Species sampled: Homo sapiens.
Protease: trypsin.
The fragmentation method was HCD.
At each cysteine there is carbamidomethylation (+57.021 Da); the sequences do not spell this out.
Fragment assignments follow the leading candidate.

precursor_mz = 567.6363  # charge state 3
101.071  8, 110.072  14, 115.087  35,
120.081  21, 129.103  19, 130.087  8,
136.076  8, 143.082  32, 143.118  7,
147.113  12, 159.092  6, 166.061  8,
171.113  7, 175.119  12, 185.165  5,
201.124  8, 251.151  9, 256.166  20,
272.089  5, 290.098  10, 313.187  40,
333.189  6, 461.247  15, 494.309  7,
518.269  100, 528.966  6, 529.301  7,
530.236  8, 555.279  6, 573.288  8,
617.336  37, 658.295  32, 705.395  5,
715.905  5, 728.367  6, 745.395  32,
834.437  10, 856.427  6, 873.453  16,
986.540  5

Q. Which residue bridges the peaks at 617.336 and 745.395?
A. Here the gap is 128.059, a match for glutamine (Q) with its residue mass of 128.059.

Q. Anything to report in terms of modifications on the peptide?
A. Yes. What should be reported: carbamylation on the N-terminus.

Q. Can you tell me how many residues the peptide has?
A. 17 amino acid residues.

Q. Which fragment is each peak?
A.
immonium Q 101.071
a1 115.087
b1 143.082
internal IG-CO 143.118
internal IG 171.113
y1 175.119
internal LS 201.124
b2 256.166
internal SSD-H2O 272.089
internal SSD 290.098
b3 313.187
y3 333.189
y5 461.247
y6 518.269
y7 617.336
y8-NH3 728.367
y8 745.395
y9-NH3 856.427
y9 873.453
y10 986.540

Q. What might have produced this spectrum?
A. [Carbamyl]-VIGLSSDLQQVGGASAR 0.99

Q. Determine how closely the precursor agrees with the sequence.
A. Calculated m/z: 567.6357; error: +1.0 ppm.

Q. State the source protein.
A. Eukaryotic translation initiation factor 3 subunit F (EIF3F, O00303), residues 262 to 278.